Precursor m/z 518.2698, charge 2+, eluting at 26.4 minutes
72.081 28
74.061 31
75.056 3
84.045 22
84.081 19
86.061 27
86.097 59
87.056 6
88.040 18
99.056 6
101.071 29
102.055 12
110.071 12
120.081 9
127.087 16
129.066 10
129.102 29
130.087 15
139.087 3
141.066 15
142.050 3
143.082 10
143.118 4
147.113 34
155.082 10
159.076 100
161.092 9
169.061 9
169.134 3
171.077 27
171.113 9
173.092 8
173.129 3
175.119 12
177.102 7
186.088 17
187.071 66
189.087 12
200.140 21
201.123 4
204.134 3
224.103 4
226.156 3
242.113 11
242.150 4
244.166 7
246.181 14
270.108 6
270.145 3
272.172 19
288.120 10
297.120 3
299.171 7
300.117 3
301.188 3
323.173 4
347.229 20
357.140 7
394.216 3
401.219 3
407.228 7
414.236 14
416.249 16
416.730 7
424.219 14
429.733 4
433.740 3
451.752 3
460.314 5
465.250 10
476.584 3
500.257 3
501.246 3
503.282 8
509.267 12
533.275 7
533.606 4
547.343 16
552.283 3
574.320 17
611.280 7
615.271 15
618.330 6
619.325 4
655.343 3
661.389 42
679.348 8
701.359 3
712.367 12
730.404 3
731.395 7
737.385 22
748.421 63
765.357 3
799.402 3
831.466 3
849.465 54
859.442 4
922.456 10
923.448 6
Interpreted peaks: y1 147.113; y2 246.181; y3 347.229; y4 460.314; y5 547.343; y6 661.389; y7 748.421; y8 849.465; b2 187.071; b3 288.120; y1-H2O 129.102; y1-NH3 130.087; y7-H2O 730.404; y7-NH3 731.395; y8-H2O 831.466; y9-H2O++ 451.752; b2-H2O 169.061; b3-H2O 270.108; b4-H2O 357.140; a1 88.040; a2 159.076; p-H2O++ 509.267; internal-AT-H2O 155.082; internal-TS-CO 161.092; internal-TS-H2O 171.077; internal-AT 173.092; internal-SL-CO 173.129; internal-TS 189.087; internal-SL 201.123; V immonium 72.081; T immonium 74.061; K-NH3 immonium 84.081; L/I immonium 86.097; N immonium 87.056
Possible peptides:
1. N[Deamidated]ATSNSLTVK (0.99)
PTMs: deamidation on N1 | Elemental formula: C42H74N12O18 | Precursor error: +0.6 ppm | Intensity explained: 58% | Bond coverage: 8 of 9 | Organism: Homo sapiens | Order not shown by the fragments: N1-A2

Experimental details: The sample analysed here came from Homo sapiens. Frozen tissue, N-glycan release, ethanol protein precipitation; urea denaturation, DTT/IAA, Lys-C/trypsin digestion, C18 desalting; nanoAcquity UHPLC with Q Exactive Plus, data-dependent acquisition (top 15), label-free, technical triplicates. The technique used to fragment the peptides was HCD.